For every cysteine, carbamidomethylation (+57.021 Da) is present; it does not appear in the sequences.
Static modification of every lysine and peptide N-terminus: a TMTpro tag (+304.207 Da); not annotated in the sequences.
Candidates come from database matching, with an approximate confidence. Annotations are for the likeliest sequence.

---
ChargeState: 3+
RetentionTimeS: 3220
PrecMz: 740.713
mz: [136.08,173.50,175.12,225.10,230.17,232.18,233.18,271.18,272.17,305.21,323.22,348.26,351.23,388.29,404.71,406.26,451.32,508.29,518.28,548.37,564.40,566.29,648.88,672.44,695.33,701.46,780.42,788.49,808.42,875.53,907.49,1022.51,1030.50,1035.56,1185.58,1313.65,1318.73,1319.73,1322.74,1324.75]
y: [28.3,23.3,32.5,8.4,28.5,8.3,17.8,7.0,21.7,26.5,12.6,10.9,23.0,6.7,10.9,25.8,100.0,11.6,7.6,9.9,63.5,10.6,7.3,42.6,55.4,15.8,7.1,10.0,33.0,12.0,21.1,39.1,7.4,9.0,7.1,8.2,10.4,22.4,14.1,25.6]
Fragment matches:
y1 +K	451.32
y2 +L	564.40
y3 +H	701.46
y3²⁺	351.23
y4 +S	788.49
y5 +S	875.53
y6 +C	1035.56
y6²⁺	518.28
y8 +DY	1313.65
b1 +T	406.26
b2 +C	566.29
b3 +E	695.33
b4 +I	808.42
b5 +V	907.49
b6 +D	1022.51
b7 +Y	1185.58
a4	780.42
internal SH	225.10
Imm-Y	136.08
tag ion	305.21
Peptide: TCEIVDYCSSHLK
Est. probability: 99%
Other possibilities: none in contention
Mods: only the fixed ones
Formula: C83[13C]14H156N20[15N]4O30S2
Intensity explained: 61%
Cleavages seen: 12 of 12
Source protein: LDL receptor related protein 1B (Lrp1b, F1M443)
Measured neutral mass: 2219.117 Da

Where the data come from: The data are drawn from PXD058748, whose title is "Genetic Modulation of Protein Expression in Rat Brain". Sampled organism(s): Rattus norvegicus. Sample details: material: whole brain. The protease here was trypsin. Instrument: Orbitrap Fusion; fragmentation: HCD.